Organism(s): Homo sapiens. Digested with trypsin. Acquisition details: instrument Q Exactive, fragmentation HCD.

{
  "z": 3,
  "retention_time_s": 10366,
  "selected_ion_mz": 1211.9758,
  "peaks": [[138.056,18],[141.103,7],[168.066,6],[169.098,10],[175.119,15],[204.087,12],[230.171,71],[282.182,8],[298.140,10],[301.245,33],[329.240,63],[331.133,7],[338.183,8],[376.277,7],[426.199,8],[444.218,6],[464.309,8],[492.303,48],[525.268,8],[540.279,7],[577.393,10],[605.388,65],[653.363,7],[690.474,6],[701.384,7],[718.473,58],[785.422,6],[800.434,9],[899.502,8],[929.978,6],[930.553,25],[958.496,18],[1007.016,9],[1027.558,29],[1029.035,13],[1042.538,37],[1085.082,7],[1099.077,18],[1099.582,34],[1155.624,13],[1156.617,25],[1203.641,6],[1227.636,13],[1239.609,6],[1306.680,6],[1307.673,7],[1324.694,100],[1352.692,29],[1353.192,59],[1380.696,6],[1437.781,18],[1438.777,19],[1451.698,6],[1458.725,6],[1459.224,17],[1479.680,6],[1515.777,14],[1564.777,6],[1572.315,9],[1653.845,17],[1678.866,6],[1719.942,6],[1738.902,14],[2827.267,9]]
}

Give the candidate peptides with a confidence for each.
- [TMT6plex]-VYLLPDGREEGAGGSAGGPALLPAEGAVFLTTYR: 0.99

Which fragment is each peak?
{"y1": 175.119, "y2": 338.183, "y4": 540.279, "y5": 653.363, "y6": 800.434, "y7": 899.502, "y9": 1027.558, "y11": 1227.636, "y12": 1324.694, "y13": 1437.781, "y28++": 1352.692, "y30++": 1458.725, "b1": 329.240, "b2": 492.303, "b3": 605.388, "b4": 718.473, "b6": 930.553, "b10++": 701.384, "b17++": 929.978, "b18++": 958.496, "b19++": 1007.016, "b20++": 1042.538, "b21++": 1099.077, "b22++": 1155.624, "y12-H2O": 1306.680, "y12-NH3": 1307.673, "a1": 301.245, "a2": 464.309, "a3": 577.393, "a4": 690.474, "int. PA-CO": 141.103, "int. PA": 169.098, "int. PAL": 282.182, "int. PAE": 298.140, "int. PAEGA": 426.199, "int. PAEGAV": 525.268, "tag ion": 230.171, "b21++ isotope": 1099.582, "y28++ isotope": 1353.192, "y13 isotope": 1438.777, "y30++ isotope": 1459.224}